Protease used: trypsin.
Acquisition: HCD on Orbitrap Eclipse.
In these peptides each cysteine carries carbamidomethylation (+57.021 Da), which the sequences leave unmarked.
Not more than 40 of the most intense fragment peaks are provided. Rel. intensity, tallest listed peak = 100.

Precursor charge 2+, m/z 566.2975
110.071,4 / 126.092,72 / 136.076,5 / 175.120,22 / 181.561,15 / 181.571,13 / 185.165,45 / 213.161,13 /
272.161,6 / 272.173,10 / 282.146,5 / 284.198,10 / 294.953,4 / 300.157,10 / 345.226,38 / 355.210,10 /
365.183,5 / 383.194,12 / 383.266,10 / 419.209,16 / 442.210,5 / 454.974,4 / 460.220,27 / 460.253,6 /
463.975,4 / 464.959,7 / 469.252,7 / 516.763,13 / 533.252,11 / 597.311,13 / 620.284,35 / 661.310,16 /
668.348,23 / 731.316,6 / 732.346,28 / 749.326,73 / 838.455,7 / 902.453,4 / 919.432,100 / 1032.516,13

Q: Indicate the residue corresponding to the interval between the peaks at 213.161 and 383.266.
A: It works out to 170.105, which fits lysine (K) with acetylation (residue mass 170.106).

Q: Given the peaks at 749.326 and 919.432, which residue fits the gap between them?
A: The interval measures 170.106 and matches lysine (K) with acetylation, residue mass 170.106.

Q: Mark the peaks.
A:
y6: 919.432
y5: 749.326
imm(K(ac)-NH3): 126.092
a2: 185.165
y2: 345.226
y4: 620.284
y6^2: 460.220
y1: 175.120
y7^2: 516.763
y7: 1032.516
b2: 213.161
internal LK[+42.0106]: 284.198
internal K[+42.0106]E: 300.157
b3: 383.266
internal K[+42.0106]E-CO: 272.161
y5-H2O: 731.316
y3: 460.253
internal K[+42.0106]E-H2O: 282.146

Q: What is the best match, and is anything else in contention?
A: {"VLK[+42.0106]ECDK[+42.0106]R": "strong, 90%"}

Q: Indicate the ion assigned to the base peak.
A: m/z 919.432 = y6; the last 6 residues (KECDKR), charge 1+.

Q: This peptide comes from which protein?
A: DNA polymerase delta small subunit (POL31, P46957), residues 68 to 75.